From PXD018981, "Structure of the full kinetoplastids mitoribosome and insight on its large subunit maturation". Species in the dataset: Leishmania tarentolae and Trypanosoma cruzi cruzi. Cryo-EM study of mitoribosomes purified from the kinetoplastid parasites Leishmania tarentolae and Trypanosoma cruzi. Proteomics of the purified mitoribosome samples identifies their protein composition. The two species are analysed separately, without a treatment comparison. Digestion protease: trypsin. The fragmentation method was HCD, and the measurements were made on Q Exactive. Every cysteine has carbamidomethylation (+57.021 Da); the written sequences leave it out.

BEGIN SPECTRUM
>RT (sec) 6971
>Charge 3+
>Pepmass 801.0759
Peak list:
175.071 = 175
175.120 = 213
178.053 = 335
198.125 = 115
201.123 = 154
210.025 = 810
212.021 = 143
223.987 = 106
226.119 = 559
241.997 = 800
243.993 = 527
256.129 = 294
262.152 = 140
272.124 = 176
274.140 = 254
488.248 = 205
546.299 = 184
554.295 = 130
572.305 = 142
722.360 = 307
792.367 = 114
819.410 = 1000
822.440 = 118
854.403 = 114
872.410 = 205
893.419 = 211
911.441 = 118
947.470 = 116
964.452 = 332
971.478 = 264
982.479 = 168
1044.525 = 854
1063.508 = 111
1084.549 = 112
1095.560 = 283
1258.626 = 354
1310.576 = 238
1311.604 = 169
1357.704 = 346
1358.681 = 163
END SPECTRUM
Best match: SSVINAMAHALYVPQPPHPESR
Reliability: 99%
Calculated monoisotopic mass: 2400.2008 Da
Error: +2.1 ppm
Intensity explained: 52%
Cleavages seen: 14 of 21
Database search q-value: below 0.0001
Observed mass: 2400.206 Da
Labelled peaks:
175.07  b2
175.12  y1
198.13  internal-PQ-CO
226.12  internal-PQ
256.13  b3-H2O
262.15  y2
274.14  b3
488.25  y4
554.30  b6-H2O
572.31  b6
722.36  y6
819.41  y7
911.44  b9
947.47  y8
982.48  b10
1044.53  y9
1095.56  b11
1258.63  b12
1357.70  b13